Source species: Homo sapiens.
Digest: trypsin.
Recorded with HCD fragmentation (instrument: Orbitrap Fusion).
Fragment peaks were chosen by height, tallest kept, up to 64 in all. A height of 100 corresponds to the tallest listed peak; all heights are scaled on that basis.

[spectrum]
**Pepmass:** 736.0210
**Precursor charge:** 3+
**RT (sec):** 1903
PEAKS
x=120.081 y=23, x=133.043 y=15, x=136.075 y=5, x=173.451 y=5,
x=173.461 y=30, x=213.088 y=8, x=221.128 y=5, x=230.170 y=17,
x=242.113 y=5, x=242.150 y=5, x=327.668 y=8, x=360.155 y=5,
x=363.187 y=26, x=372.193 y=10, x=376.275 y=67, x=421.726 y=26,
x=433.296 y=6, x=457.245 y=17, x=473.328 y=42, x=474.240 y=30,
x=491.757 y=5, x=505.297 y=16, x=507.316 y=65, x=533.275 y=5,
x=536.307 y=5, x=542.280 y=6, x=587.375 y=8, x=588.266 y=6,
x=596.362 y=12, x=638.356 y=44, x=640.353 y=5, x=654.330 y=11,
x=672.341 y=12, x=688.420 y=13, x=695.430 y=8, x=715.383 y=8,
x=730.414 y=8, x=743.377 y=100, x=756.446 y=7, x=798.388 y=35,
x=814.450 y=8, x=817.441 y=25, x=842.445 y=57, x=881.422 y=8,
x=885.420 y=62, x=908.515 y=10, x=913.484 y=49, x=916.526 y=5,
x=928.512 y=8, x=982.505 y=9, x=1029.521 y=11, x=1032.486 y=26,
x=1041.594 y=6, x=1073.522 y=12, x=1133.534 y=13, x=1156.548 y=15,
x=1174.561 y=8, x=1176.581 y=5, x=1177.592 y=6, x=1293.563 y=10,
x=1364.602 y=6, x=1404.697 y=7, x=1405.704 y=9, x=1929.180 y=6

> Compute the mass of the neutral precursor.
It comes to 2205.041 Da, via (m/z − 1.00728) × 3.

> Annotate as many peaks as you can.
ion	m/z
y1 +K(+229.16)	376.275
y2 +M	507.316
y3 +M	638.356
y4 +C(+57.02)	798.388
y5 +S	885.420
y6 +F	1032.486
y7 +T	1133.534
y8 +C(+57.02)	1293.563
y9 +A	1364.602
b2 +(+229.16)-ED	474.240
b4 +PT	672.341
b5 +A	743.377
b6 +V	842.445
b7 +A	913.484
b8 +C(+57.02)	1073.522
b9 +T	1174.561
b4-H2O	654.330
b9-H2O	1156.548
a5	715.383
a6	814.450
internal-DP	213.088
internal-AVA	242.150
imm. F	120.081
imm. C(cam)	133.043
intact tag	230.170

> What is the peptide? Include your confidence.
1) (+229.16)-EDPTAVAC(+57.02)TFSC(+57.02)MMK(+229.16), probability 99%
Apparently also in the isolation window: (+229.16)-FQPQSPDFLDITNPK(+229.16) (3+), giving y2 473.328, b2 505.297, y3 587.375, y4 688.420, b5 817.441, y6 916.526, b7 1029.521, b8 1176.581, b10 1404.697